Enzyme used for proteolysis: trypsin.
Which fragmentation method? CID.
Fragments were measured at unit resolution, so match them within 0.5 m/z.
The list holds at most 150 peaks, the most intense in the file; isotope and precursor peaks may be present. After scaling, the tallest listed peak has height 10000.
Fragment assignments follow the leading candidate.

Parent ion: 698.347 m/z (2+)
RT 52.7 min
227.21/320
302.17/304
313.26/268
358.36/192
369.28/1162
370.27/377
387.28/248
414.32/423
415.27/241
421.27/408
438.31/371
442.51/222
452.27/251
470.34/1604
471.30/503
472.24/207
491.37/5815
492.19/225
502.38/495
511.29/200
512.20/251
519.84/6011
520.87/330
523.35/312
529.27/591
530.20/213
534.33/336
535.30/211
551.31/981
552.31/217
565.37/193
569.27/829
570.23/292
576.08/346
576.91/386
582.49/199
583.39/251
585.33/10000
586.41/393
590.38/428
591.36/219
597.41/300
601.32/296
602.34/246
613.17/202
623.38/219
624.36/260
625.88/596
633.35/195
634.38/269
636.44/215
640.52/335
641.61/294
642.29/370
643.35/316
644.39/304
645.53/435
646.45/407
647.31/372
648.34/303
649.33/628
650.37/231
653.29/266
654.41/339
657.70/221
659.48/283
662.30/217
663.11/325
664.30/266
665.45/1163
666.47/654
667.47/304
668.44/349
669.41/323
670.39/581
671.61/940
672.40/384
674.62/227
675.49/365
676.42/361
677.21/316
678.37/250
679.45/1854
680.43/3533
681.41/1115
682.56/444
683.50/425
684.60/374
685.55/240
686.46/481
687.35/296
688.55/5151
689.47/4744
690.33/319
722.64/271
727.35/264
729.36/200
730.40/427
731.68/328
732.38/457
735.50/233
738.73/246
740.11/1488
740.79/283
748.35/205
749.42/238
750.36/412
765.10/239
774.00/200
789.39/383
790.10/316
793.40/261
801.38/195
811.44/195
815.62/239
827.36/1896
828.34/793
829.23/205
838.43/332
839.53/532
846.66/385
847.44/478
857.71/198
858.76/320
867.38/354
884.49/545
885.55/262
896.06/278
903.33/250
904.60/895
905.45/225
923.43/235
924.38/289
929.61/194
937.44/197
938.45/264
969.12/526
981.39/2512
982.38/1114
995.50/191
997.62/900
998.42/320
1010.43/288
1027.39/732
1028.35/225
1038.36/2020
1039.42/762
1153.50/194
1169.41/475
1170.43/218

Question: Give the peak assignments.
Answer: 369.28 = y3+, 529.27 = y4+, 827.36 = y7+, 981.39 = y9+, 491.37 = y9++, 1038.36 = y10+, 519.84 = y10++, 585.33 = y11++, 227.21 = b2+, 569.27 = b6+, 1027.39 = b10+, 551.31 = b6-H2O+, 1010.43 = b10-NH3+, 370.27 = y3+ 13C, 530.20 = y4+ 13C, 552.31 = b6-H2O+ 13C, 570.23 = b6+ 13C, 828.34 = y7+ 13C, 982.38 = y9+ 13C, 1028.35 = b10+ 13C, 1039.42 = y10+ 13C

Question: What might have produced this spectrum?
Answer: LLMGPGPSNC[+57.0215]PPR - confident

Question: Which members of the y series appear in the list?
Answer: y3, y4, y7, y9, y10 and y11.

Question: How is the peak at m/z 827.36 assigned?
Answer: The peak at m/z 827.36 is y7+: the last 7 residues (PSNCPPR), charge 1+.

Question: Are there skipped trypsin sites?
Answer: No, none.